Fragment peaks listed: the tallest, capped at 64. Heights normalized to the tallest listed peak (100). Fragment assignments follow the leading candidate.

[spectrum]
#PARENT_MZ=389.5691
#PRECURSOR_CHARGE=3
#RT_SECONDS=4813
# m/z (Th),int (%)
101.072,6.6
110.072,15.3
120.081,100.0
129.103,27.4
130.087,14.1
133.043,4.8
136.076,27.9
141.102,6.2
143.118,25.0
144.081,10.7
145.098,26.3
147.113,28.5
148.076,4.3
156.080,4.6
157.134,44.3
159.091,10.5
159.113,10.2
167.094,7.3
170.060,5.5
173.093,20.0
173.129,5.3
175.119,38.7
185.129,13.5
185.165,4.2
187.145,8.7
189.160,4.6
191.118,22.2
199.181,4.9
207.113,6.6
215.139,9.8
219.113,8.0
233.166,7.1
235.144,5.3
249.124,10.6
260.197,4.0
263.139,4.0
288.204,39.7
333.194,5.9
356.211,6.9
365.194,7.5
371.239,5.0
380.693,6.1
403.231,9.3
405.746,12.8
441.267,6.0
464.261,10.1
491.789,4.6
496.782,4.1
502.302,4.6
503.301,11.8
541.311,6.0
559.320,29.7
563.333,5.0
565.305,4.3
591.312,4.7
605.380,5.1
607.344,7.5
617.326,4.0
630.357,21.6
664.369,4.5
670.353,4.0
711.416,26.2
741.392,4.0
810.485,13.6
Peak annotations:
mz,ion
147.11,y1
541.31,y4
711.42,y6
356.21,y6 2+
810.49,y7
405.75,y7 2+
441.27,y8 2+
491.79,y9 2+
185.13,b2
129.10,y1-H2O
130.09,y1-NH3
157.13,a2
365.19,internal GLH[+57.0215]
464.26,internal VGLH[+57.0215]
110.07,Imm-H
Candidates, best first:
- ALTAVGLH[+57.0215]VTK (0.70)
- anything else (0.30)

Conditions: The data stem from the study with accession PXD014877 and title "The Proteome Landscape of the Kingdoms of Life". Sample conditions: organism: Gallus gallus; fraction: high-pH fraction 7. Enzyme: trypsin. Measured on Q Exactive (HCD).